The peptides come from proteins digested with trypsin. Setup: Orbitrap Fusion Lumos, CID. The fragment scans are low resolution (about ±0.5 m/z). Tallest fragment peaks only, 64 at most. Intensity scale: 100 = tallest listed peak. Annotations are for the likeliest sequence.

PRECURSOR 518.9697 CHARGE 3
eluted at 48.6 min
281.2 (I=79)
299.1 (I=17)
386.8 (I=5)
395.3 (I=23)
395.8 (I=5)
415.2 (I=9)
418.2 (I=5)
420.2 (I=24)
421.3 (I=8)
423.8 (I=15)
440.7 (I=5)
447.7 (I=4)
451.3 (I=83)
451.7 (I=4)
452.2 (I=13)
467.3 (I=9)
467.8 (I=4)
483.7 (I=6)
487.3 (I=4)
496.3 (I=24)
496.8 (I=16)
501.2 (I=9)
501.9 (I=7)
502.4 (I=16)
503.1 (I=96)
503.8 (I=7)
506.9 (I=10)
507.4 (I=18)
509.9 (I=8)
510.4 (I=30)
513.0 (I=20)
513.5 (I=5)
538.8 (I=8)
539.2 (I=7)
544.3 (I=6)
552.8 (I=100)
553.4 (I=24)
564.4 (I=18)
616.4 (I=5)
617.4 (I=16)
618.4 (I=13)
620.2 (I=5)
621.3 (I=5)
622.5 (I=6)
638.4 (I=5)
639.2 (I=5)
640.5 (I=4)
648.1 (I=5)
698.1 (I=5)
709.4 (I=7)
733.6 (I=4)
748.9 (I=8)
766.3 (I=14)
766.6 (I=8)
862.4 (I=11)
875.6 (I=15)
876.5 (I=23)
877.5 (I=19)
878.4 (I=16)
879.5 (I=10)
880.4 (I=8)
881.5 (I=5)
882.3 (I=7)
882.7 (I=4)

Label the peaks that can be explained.
420.2 -> b(1) | 421.3 -> b(1) 13C | 451.3 -> y(1) | 467.8 -> b(6)++ | 496.3 -> y(6)++ or b(7)++ | 507.4 -> b(2) | 513.0 -> precursor-H2O+++ | 552.8 -> b(8)++ | 564.4 -> y(2) or b(3) | 862.4 -> y(5)

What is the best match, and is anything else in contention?
[TMTpro]-DSGEQLGIK[TMTpro]
P(correct): 85%
Other candidates: [TMTpro]-SETSGPQIK[TMTpro] - 10%

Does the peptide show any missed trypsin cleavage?
There are none.

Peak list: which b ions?
b1, b2, b6 and b8.